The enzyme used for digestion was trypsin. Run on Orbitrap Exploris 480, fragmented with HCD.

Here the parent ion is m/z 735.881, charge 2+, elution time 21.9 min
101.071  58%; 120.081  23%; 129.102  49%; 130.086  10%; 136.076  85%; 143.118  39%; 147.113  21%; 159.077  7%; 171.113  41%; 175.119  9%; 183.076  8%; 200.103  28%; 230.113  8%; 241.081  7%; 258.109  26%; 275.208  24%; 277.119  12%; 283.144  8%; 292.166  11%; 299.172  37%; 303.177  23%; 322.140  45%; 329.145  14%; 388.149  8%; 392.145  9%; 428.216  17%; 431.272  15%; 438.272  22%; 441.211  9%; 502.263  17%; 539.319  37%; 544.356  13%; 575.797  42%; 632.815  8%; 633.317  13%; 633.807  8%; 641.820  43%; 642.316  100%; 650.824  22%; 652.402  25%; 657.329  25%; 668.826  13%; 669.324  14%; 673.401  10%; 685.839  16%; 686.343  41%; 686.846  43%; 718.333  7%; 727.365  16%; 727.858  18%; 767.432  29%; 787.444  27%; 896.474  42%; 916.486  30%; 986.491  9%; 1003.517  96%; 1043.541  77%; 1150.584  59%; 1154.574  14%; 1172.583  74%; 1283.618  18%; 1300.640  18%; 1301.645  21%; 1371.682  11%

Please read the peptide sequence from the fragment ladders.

Taking the precursor at m/z 735.881 with its charge of 2+, we get a neutral mass of 1469.747 Da.

y series | from C-terminus | start H2O + H+ (19.018):
y1 147.113: +128.095 = K
y2 275.208: +128.095 = K
y3 438.272: +163.064 = Y
y4 539.319: +101.047 = T
y5 652.402: +113.083 = L/I
y6 767.432: +115.030 = D
y7 896.474: +129.042 = E
y8 1043.541: +147.067 = F
y9 1172.583: +129.042 = E
y10 1300.640: +128.057 = Q
y11 1371.682: +71.042 = A
From the final y ion to the whole peptide (MH+): 99.07 = V

Beginning at a proton (1.007), read the b ions from the N-terminus:
b2 171.113: +170.106 = tentatively A + V, or G + L/I, order unknown
b3 299.172: +128.059 = Q
b4 428.216: +129.044 = E

The spectrum matches VAQEFEDITYKK, whose calculated mass is 1469.740 Da. Caveat: nothing in these steps tells L from I.

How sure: 99%
Fragment annotation:
ion	m/z
imm. Q	101.07
imm. F	120.08
y1-H2O	129.10
y1-NH3	130.09
imm. Y	136.08
a2	143.12
y1	147.11
b2	171.11
int. AQ	200.10
int. QE-CO	230.11
int. QE	258.11
y2	275.21
int. EF	277.12
int. YK	292.17
b3	299.17
int. AQE	329.15
int. FED	392.15
b4	428.22
y3	438.27
y4	539.32
y10-H2O²⁺	641.82
y10-NH3²⁺	642.32
y10²⁺	650.82
y5	652.40
y11²⁺	686.34
y11²⁺+i	686.85
precursor-NH3²⁺	727.37
y6	767.43
y7	896.47
y8	1043.54
y9-H2O	1154.57
y9	1172.58
y10-NH3	1283.62
y10	1300.64
y10+i	1301.65
y11	1371.68